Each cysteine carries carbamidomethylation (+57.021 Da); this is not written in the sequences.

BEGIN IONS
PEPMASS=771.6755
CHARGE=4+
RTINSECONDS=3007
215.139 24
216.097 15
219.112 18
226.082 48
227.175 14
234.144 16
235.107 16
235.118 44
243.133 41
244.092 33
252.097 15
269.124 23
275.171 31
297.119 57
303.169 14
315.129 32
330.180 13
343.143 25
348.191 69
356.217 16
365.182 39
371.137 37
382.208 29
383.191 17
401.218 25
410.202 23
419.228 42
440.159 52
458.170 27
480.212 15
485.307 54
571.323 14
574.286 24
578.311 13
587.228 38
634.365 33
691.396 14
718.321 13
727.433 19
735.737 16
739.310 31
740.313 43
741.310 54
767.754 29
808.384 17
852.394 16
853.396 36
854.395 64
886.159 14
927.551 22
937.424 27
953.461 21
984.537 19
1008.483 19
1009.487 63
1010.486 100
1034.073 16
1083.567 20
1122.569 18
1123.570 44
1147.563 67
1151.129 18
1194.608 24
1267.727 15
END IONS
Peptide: ENAILELPHVMLLIDDPDKTVIEPLAGK [good, 90%]
PTMs: none
Formula: C139H231N33O43S
Calculated mass: 3082.6624 Da
Error: +3.4 ppm
Backbone bonds with an ion: 11 of 27
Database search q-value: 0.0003
From protein: Uncharacterized conserved protein UCP033563 (Cthe_3196, A3DKB2)
Neutral mass: 3082.673 Da
Ion assignments: b(3)-H2O = 297.119, y(5) = 485.307, b(2)-H2O = 226.082, y(12) 2+ = 634.365, b(2) = 244.092, b(3) = 315.129, y(3) = 275.171, y(21) 3+ = 767.754, b(4)-H2O = 410.202, y(9) = 927.551, y(7) = 727.433, y(18) 2+ = 984.537, y(21) 2+ = 1151.129, y(19) 2+ = 1034.073, ILE internal = 356.217, a(2) = 216.097, y(12) = 1267.727, y(24) 3+ = 886.159, PHVMLL internal = 691.396, PHVML internal = 578.311

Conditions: Sample details: organism: SEM1b microbial consortium (Ruminiclostridium thermocellum, Coprothermobacter proteolyticus, Methanothermobacter thermautotrophicus and others); material: cells from culture; medium: spruce cellulose medium; time: 18 h. Digestion was done with trypsin. Fragment spectra were generated by HCD and measured on Q Exactive.